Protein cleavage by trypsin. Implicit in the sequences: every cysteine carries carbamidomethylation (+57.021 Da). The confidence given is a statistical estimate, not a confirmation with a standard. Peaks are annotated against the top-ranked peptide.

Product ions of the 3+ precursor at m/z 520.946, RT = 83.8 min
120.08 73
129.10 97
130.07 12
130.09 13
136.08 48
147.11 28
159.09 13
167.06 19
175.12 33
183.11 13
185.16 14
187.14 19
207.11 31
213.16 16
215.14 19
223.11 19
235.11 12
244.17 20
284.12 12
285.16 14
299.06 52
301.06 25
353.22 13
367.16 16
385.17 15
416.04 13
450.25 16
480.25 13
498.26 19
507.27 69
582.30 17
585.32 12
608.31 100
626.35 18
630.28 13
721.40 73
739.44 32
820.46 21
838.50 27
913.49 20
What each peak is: 129.10 (y1-H2O) | 130.09 (y1-NH3) | 136.08 (imm. Y) | 147.11 (y1) | 285.16 (b3) | 582.30 (y10(2+)) | 585.32 (y5) | 913.49 (y8)
Proposed sequence: LNGLSYSQLMHGLK
Estimated confidence: 90%
Also possible: none in contention
Bond coverage: 5 of 13; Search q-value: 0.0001; Neutral mass: 1559.816 Da; Order not fixed by the main ion series: L1-G3, S5-Y6, S7-L9, M10-L13